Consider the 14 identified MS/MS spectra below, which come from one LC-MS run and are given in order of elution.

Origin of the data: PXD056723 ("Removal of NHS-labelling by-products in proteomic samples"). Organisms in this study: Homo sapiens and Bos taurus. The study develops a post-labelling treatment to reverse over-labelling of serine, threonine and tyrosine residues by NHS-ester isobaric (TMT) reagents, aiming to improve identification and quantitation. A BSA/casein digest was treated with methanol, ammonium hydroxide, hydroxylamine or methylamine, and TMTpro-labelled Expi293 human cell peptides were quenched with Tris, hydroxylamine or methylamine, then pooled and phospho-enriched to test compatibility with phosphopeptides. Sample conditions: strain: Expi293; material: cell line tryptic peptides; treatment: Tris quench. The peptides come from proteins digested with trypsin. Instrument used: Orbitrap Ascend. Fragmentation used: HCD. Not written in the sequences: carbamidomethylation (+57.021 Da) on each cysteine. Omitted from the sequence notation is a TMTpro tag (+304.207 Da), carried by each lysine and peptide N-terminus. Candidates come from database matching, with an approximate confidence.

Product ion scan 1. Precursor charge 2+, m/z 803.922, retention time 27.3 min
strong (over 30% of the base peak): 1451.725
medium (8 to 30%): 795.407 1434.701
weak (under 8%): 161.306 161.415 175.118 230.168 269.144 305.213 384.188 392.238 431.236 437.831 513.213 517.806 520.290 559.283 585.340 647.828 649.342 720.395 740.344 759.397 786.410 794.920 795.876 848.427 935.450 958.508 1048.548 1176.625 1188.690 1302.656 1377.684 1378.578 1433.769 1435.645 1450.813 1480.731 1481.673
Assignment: SQEAQSLQQQR
How sure: very high
Mods: only the fixed ones
Monoisotopic mass: 1605.8395 Da
Protein match: Golgin subfamily A member 2 (GOLGA2, Q08379)
What each peak is:
175.118: y1
305.213: cleaved tag
392.238: b1
431.236: y3
559.283: y4
649.342: b3
720.395: b4
759.397: y6
794.920: prec-H2O(2+)
795.407: prec-NH3(2+)
848.427: b5
935.450: b6
958.508: y8
1048.548: b7
1176.625: b8

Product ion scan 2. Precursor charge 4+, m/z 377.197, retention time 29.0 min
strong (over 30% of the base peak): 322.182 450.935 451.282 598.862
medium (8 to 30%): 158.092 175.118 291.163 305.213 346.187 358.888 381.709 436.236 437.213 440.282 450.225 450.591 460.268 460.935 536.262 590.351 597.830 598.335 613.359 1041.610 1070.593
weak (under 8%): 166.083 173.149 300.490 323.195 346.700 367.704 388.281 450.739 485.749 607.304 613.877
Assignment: DRDAHAVDFR
How sure: very high
Mods: only the fixed ones
Monoisotopic mass: 1504.7707 Da
Protein match: RNA-binding protein 6 (RBM6, P78332)
What each peak is:
158.092: y1-NH3
175.118: y1
300.490: b5(3+)
305.213: cleaved tag
322.182: y2
346.187: b3(2+)
381.709: b4(2+)
437.213: y3
485.749: b6(2+)

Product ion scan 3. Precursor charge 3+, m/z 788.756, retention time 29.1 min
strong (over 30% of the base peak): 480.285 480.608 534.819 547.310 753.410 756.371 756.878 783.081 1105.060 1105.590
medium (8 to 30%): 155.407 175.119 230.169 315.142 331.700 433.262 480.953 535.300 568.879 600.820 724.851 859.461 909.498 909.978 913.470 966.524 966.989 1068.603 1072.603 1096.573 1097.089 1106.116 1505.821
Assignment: QNPQSPPQDSSVTSKR
How sure: high
Mods: only the fixed ones
Monoisotopic mass: 2363.2690 Da
Protein match: Protein deacetylase HDAC6 (HDAC6, Q9UBN7)
What each peak is:
175.119: y1
534.819: y7(2+)
547.310: b2
753.410: y11(2+)
783.081: prec-NH3(3+)
859.461: b5
909.498: y14(2+)
966.524: y15(2+)
1505.821: y11

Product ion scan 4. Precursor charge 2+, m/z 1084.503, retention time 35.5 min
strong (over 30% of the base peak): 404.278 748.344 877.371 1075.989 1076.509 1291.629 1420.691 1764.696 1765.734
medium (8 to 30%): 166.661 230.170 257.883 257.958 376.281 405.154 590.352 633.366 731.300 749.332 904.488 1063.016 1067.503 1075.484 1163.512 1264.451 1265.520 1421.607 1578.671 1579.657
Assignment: VGESNLTNGDEPTQCSR
How sure: high
Mods: only the fixed ones
Monoisotopic mass: 2167.0136 Da
Protein match: MMS19 nucleotide excision repair protein homolog (MMS19, Q96T76)
What each peak is:
376.281: a1
404.278: b1
405.154: y3-NH3
590.352: b3
731.300: y6-NH3
748.344: y6
877.371: y7
904.488: b6
1075.484: prec-H2O(2+)
1075.989: prec-NH3(2+)
1291.629: b10
1420.691: b11
1578.671: y14
1764.696: y16

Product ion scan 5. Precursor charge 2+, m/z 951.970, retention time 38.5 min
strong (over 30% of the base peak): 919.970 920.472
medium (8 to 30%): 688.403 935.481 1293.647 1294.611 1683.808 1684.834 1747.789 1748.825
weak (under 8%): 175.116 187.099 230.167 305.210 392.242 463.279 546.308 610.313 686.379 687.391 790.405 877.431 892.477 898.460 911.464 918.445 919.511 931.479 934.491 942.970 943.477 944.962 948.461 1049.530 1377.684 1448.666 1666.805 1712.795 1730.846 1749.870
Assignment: SAM[Oxidation]PFTASPASSTTAR
How sure: high
Mods: oxidation on M3
Monoisotopic mass: 1901.9478 Da
Protein match: PDZ and LIM domain protein 1 (PDLIM1, O00151)
What each peak is:
175.116: y1
305.210: cleaved tag
392.242: b1
463.279: b2
610.313: b3
790.405: y8
877.431: y9
919.970: prec-CH4SO(2+)
920.472: prec-CH4SO(2+)+i
942.970: prec-H2O(2+)
943.477: prec-NH3(2+)
948.461: y10
1049.530: y11
1293.647: y13

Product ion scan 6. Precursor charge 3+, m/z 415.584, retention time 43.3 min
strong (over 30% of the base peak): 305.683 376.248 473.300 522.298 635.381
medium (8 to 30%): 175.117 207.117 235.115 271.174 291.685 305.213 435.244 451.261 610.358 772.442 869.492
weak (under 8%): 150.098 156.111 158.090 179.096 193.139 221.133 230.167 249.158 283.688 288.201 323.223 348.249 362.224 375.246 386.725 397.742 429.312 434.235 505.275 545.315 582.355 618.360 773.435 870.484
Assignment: APHLAYLR
How sure: very high
Mods: only the fixed ones
Monoisotopic mass: 1243.7362 Da
Protein match: Acetyl-CoA acetyltransferase, cytosolic (ACAT2, Q9BWD1)
What each peak is:
158.090: y1-NH3
175.117: y1
235.115: int. PH
271.174: y2-NH3
288.201: y2
305.213: cleaved tag
305.683: b3(2+)
362.224: b4(2+)
376.248: b1
386.725: y6(2+)
397.742: b5(2+)
434.235: y3-NH3
451.261: y3
473.300: b2
505.275: y4-NH3
522.298: y4
610.358: b3
618.360: y5-NH3
635.381: y5
772.442: y6
869.492: y7

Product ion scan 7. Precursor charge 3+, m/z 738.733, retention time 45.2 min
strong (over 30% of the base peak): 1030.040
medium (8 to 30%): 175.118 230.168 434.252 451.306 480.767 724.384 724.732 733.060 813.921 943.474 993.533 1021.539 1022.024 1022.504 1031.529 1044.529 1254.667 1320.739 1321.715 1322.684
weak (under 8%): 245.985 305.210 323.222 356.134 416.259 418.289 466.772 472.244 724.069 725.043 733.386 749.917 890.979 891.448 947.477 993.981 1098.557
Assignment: ELQREPLTPEEVQSVR
How sure: high
Mods: only the fixed ones
Monoisotopic mass: 2213.1977 Da
Protein match: Anamorsin (CIAPIN1, Q6FI81)
What each peak is:
175.118: y1
305.210: cleaved tag
416.259: b4(2+)
434.252: b1
472.244: y8(2+)
480.767: b5(2+)
733.060: prec-NH3(3+)
813.921: b11(2+)
890.979: y15(2+)
943.474: y8
1044.529: y9
1254.667: y11

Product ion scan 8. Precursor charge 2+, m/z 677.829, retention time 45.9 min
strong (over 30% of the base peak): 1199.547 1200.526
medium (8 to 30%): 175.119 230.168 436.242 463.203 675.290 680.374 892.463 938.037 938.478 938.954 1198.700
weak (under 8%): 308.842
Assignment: MMIPDCQR
How sure: high
Mods: only the fixed ones
Monoisotopic mass: 1353.6528 Da
What each peak is:
175.119: y1
463.203: y3
675.290: y5
680.374: b3
892.463: b5

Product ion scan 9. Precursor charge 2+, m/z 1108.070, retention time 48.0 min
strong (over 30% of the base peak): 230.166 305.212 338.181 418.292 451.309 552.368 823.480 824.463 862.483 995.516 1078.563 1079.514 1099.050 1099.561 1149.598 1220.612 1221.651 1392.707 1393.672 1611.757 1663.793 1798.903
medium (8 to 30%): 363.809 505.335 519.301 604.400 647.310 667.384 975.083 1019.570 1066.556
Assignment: LSVEESEAAGDGVDTK
How sure: very high
Mods: only the fixed ones
Monoisotopic mass: 2214.1513 Da
Protein match: Nuclear autoantigenic sperm protein (NASP, P49321)
What each peak is:
305.212: cleaved tag
418.292: b1
505.335: b2
552.368: y2
604.400: b3
667.384: y3
823.480: y5
862.483: b5
995.516: y7
1066.556: y8
1078.563: b7
1099.561: prec-NH3(2+)
1149.598: b8
1220.612: b9
1392.707: b11
1611.757: y13
1663.793: b14

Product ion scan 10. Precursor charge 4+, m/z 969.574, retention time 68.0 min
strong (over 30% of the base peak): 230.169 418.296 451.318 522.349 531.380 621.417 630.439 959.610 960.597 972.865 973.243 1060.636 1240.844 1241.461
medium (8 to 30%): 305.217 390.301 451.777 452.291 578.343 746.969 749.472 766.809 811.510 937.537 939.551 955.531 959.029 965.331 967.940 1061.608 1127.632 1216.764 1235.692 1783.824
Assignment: LLVSQGASIYIENKEEKTPLQVAK
How sure: high
Mods: only the fixed ones
Monoisotopic mass: 3874.2926 Da
What each peak is:
390.301: a1
418.296: b1
451.318: y1
522.349: y2
531.380: b2
621.417: y3
630.439: b3
746.969: y8(2+)
749.472: y4
811.510: y9(2+)
959.610: y6
965.331: prec-NH3(4+)
1060.636: b8
1127.632: b15(2+)

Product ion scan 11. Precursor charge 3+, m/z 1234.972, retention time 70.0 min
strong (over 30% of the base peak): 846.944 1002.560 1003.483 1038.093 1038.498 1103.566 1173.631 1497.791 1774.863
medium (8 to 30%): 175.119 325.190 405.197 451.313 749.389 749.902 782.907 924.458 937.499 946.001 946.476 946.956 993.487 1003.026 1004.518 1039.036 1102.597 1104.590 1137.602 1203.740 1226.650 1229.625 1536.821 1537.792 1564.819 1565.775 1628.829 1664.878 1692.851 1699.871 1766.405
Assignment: ERESFLAPSSGVQPTLAMPNIAVGQNVTVTER
How sure: high
Mods: only the fixed ones
Monoisotopic mass: 3701.9371 Da
Protein match: Desmoglein-2 (DSG2, Q14126)
What each peak is:
175.119: y1
749.389: y14(2+)
782.907: b12(2+)
846.944: b13(2+)
937.499: b15-NH3(2+)
946.001: b15(2+)
946.476: y8
1102.597: y10
1103.566: b18(2+)
1137.602: b7
1173.631: y11
1226.650: y24-NH3(2+)
1497.791: y14
1536.821: a12
1564.819: b12
1628.829: y15
1664.878: a13
1692.851: b13
1699.871: y16

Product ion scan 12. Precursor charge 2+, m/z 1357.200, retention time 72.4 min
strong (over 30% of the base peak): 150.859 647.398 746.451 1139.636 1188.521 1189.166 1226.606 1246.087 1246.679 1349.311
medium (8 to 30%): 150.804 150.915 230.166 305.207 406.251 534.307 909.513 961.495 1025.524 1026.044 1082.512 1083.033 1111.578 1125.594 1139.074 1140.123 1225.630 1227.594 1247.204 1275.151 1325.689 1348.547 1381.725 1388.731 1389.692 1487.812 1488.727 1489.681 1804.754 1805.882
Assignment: TQIVYSDDVYKENLVDGF
How sure: high
Mods: only the fixed ones
Monoisotopic mass: 2712.4144 Da
What each peak is:
406.251: b1
534.307: b2
647.398: b3
746.451: b4
909.513: b5
1025.524: b12(2+)
1111.578: b7
1226.606: b8
1325.689: b9
1388.731: y9
1487.812: y10
1488.727: b10

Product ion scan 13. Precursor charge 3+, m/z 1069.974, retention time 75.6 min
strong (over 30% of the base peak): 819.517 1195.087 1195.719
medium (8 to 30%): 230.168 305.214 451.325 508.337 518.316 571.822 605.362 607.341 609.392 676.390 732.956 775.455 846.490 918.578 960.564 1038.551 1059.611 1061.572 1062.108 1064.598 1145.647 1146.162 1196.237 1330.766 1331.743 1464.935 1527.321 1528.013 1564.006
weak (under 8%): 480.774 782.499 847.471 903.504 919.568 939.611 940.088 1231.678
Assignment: GGVSAVAGGVTAVGSAVVNKVPLTGK
How sure: very high
Mods: only the fixed ones
Monoisotopic mass: 3206.9172 Da
What each peak is:
305.214: cleaved tag
451.325: y1
508.337: y2
518.316: b3
605.362: b4
609.392: y3
676.390: b5
732.956: y8(2+)
775.455: b6
782.499: y9(2+)
819.517: y5
846.490: b7
903.504: b8
918.578: y6
1059.611: b10
1145.647: b20(2+)
1231.678: b12
1330.766: b13
1464.935: y8
1564.006: y9

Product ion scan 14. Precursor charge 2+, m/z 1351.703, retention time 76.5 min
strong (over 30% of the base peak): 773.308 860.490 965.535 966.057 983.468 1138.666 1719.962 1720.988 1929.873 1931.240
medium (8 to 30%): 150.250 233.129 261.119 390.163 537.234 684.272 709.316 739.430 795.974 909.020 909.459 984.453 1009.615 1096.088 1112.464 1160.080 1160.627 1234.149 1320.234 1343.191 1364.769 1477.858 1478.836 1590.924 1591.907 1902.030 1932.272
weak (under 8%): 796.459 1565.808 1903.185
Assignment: TNGKEPELLEPIPYEFM[Oxidation]A
How sure: high
Mods: oxidation on M17
Monoisotopic mass: 2701.4170 Da
What each peak is:
390.163: int. PYE
537.234: int. PYEF
684.272: int. PYEFM[Oxidation]
709.316: y6-CH4SO
773.308: y6
795.974: b9(2+)
860.490: b10(2+)
909.020: b11(2+)
983.468: y8
1009.615: b4
1138.666: b5
1343.191: prec-NH3(2+)
1364.769: b7
1477.858: b8
1590.924: b9
1719.962: b10